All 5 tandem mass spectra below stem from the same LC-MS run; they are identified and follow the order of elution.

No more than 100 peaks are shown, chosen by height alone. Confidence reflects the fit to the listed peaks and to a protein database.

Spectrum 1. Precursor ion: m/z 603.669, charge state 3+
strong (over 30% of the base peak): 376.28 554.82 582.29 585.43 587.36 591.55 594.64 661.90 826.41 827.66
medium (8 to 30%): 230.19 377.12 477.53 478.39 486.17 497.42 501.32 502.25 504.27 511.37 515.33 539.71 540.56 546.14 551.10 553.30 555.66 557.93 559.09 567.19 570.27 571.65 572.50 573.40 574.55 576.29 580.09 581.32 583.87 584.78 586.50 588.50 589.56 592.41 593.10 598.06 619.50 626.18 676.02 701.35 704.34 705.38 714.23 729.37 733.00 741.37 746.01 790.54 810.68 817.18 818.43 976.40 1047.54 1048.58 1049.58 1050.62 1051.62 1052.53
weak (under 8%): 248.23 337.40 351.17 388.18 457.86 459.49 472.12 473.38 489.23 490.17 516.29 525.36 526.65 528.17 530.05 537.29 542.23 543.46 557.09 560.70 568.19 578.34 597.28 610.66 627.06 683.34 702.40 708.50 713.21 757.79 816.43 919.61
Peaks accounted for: 816.43 y_6; 473.38 y_7^2 +E; 497.42 b_4^2; 619.50 b_6^2 +DE; 676.02 b_7^2 +I; 733.00 b_8^2 +N; 554.82 y_8^2 or b_5^2; 701.35 y_5 or b_2
ID: [TMT6plex]-NK[TMT6plex]YEDEINK[Acetyl]R 0.99
Backbone bonds with an ion: 5 of 9; Neutral mass: 1807.985 Da; Order taken from the database: N1-Y3, D5-E6, K9-R10

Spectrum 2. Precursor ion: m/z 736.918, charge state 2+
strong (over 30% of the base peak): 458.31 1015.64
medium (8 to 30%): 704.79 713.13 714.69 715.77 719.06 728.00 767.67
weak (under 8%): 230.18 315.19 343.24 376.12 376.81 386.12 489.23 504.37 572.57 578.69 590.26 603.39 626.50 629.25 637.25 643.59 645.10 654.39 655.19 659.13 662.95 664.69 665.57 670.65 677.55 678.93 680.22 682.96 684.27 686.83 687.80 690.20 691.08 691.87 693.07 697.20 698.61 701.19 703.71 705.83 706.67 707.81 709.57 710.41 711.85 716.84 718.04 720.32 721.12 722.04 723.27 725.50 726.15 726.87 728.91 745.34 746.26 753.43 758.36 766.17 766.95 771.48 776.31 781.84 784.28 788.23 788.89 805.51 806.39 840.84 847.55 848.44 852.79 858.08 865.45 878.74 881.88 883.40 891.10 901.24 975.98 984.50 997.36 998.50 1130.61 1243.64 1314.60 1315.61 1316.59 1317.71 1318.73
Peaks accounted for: 590.26 y_5; 847.55 y_8 +ASV; 1015.64 y_10 +PA; 1130.61 y_11 +D; 343.24 b_1 +[TMT6plex]-L; 458.31 b_2 +D; 626.50 b_4 +PA; 984.50 b_8; 758.36 y_7-H2O; 315.19 a_1; 728.00 p-H2O^2
ID: [TMT6plex]-LDPAASVTGSK[Acetyl]R 0.99
Backbone bonds with an ion: 5 of 11; From protein: Proliferation marker protein Ki-67 (MKI67, P46013); Organism: Homo sapiens; Neutral mass: 1471.821 Da; Order taken from the database: P3-A4, A5-V7, G9-R12

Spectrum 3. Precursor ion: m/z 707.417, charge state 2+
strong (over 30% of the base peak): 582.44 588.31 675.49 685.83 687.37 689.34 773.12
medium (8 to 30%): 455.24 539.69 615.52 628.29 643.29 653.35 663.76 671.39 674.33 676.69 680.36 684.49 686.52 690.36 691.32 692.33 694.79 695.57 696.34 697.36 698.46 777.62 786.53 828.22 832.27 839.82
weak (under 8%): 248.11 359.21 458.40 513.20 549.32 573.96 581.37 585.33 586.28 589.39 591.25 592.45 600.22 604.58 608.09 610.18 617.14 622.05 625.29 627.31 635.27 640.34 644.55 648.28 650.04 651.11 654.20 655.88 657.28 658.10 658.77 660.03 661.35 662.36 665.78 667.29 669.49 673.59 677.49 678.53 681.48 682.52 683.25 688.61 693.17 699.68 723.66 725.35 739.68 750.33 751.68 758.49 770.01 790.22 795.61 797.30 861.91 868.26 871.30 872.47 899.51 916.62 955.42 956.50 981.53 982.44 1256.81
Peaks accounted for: 628.29 y_5; 828.22 y_7 +AE; 359.21 b_1 +[TMT6plex]-E; 657.28 b_4 +VQA; 786.53 b_5 +E; 899.51 b_6 +I; 640.34 b_4-NH3; 698.46 p-H2O^2
ID: [TMT6plex]-EVQAEIGK[Acetyl]LR 0.90
Backbone bonds with an ion: 5 of 9; From protein: E3 ubiquitin-protein ligase BRE1B (RNF40, O75150); Organism: Homo sapiens; Neutral mass: 1412.819 Da; Order taken from the database: V2-Q3, G7-R10

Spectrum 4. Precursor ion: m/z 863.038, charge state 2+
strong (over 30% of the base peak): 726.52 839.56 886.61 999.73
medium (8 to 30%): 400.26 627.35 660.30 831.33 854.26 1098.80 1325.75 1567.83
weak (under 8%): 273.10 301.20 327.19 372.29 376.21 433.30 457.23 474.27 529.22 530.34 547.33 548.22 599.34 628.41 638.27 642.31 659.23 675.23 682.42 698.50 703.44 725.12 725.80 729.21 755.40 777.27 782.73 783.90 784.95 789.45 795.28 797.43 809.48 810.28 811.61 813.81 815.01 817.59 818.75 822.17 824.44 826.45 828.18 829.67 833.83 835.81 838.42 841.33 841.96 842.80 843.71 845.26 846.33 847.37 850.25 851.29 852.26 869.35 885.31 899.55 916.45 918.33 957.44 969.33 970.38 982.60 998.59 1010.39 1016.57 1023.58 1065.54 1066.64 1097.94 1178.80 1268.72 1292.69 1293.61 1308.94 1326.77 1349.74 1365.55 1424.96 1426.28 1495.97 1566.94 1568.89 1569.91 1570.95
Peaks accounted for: 376.21 y_1 +K[TMT6plex]; 433.30 y_2 +G; 547.33 y_3 +N; 660.30 y_4 +L; 789.45 y_5 +E; 886.61 y_6 +P; 999.73 y_7 +I; 1098.80 y_8 +V; 1325.75 y_10 +GK[Acetyl]; 1424.96 y_11 +V; 301.20 b_1 +[TMT6plex]-A; 400.26 b_2 +V; 457.23 b_3 +G; 627.35 b_4 +K[Acetyl]; 726.52 b_5 +V; 839.56 b_6 +I; 1065.54 b_8 +PE; 1178.80 b_9 +L; 1292.69 b_10 +N; 869.35 y_6-NH3; 372.29 a_2; 599.34 a_4; 698.50 a_5; 811.61 a_6; 854.26 p-H2O^2; 548.22 y_3 M+1; 628.41 b_4 M+1; 1066.64 b_8 M+1; 1293.61 b_10 M+1; 1326.77 y_10 M+1
ID: [TMT6plex]-AVGK[Acetyl]VIPELNGK[TMT6plex] 0.99
Backbone bonds with an ion: 11 of 11; From protein: Glyceraldehyde-3-phosphate dehydrogenase (GAPDH, P04406); Organism: Homo sapiens; Neutral mass: 1724.061 Da; Order taken from the database: none

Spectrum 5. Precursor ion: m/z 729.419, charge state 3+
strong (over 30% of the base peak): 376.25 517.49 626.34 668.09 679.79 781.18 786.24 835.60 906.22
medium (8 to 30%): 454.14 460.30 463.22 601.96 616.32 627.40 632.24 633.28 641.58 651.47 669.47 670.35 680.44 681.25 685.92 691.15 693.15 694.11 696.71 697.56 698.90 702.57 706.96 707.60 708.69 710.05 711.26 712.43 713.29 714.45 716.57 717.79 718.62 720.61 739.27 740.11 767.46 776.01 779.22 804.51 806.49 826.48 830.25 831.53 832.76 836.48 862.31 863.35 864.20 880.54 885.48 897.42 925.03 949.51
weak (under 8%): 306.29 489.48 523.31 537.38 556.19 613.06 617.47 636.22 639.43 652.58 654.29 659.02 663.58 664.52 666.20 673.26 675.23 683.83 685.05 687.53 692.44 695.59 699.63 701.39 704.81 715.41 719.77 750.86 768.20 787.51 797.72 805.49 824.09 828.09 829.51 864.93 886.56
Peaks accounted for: 460.30 y_3 +K[Acetyl]DR; 517.49 y_4 +G; 616.32 y_5 +V; 885.48 y_8 +GVL; 641.58 y_12^2; 804.51 b_5; 601.96 b_9^2; 651.47 b_10^2 +V; 679.79 b_11^2 +G; 786.24 b_13^2 +VL; 835.60 b_14^2 +V; 864.20 b_15^2 +G; 787.51 b_5-NH3; 617.47 y_5 M+1; 886.56 y_8 M+1
ID: [TMT6plex]-TFVNITPAEVGVLVGK[Acetyl]DR 0.99
Backbone bonds with an ion: 8 of 17; From protein: Profilin-1 (PFN1, P07737); Organism: Homo sapiens; Neutral mass: 2185.235 Da; Order taken from the database: T1-I5, P7-E9, V12-L13, K16-R18

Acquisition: The sample was taken from Homo sapiens. Experimental condition: material: cells; health: high grade serous ovarian cancer; extract: acetyl-lysine peptide enrichment (acetylome); multiplexed conditions: cell line pairs (platinum-sensitive and resistant), carboplatin 8 h, 24 h or vehicle, plus bridge channel. Digestion was done with trypsin. Instrument = Orbitrap Fusion; fragmentation = CID. Low-resolution MS/MS; allow 0.5 m/z on fragment masses.